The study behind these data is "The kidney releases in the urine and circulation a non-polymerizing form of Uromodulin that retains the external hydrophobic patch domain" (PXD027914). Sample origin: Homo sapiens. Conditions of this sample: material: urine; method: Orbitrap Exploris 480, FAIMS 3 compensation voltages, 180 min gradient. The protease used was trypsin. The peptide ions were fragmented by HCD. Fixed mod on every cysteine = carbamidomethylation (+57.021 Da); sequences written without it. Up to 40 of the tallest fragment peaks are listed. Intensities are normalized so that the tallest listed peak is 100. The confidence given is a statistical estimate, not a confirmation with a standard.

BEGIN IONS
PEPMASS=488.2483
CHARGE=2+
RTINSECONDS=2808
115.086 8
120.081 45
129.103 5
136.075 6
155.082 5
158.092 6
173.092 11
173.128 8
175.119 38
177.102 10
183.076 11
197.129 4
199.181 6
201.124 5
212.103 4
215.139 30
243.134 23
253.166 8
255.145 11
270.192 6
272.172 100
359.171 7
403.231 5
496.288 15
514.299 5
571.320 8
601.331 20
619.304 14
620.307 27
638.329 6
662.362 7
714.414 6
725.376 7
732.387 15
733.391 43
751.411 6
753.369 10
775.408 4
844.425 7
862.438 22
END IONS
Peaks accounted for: y1 +R (175.119) | y2 +P (272.172) | y5 +ALD (571.320) | y7 +GF (775.408) | y1-17 (158.092) | y2-17 (255.145) | b2-18 (183.076) | a2 (173.092) | immonium F (120.081)
Top candidate: EAGFALDPR [0.98]
PTMs: none; Molecular formula: C43H66N12O14; Matched intensity: 40%; Protein match: Protocadherin-19 (PCDH19, Q8TAB3); Taxon: Homo sapiens; Residues whose order the peaks leave open: E1-A2, G3-F4, A5-D7